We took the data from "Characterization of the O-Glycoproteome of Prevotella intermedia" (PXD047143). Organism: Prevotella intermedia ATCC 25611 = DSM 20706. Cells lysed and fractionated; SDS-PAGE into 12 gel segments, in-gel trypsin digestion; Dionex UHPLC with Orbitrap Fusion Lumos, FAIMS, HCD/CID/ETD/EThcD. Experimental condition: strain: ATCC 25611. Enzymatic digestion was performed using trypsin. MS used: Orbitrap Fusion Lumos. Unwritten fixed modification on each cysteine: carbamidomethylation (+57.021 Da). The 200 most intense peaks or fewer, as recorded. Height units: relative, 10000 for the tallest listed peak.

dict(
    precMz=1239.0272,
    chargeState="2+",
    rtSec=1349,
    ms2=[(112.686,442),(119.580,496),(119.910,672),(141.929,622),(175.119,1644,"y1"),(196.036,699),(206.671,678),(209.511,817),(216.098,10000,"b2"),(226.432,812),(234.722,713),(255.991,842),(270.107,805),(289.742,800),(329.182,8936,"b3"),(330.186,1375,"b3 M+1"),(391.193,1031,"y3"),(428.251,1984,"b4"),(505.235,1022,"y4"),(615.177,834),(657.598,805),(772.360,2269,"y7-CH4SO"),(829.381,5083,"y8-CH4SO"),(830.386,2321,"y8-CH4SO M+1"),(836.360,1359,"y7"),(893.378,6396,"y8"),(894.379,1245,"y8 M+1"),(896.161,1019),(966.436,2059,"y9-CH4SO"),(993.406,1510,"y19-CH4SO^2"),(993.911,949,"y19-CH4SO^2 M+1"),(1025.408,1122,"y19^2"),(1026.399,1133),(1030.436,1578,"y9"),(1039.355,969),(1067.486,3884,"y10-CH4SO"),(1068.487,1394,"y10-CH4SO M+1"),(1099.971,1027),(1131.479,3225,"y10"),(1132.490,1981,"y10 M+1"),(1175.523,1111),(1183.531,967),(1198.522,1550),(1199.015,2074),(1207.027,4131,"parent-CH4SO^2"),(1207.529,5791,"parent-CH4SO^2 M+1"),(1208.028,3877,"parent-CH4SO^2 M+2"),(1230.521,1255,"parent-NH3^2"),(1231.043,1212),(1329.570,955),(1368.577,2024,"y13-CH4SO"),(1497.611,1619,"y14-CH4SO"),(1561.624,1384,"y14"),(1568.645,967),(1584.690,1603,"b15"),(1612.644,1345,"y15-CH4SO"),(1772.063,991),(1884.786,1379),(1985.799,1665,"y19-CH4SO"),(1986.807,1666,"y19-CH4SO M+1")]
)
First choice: TNIVTSGQDEGEDTHGPSM(+15.99)NSER
Certainty: 95%
Theoretical neutral mass: 2476.0408 Da
Precursor neutral mass: 2476.040 Da
Residues whose order the peaks leave open: T1-N2, T5-D9, E10-D13, P17-M19, S21-E22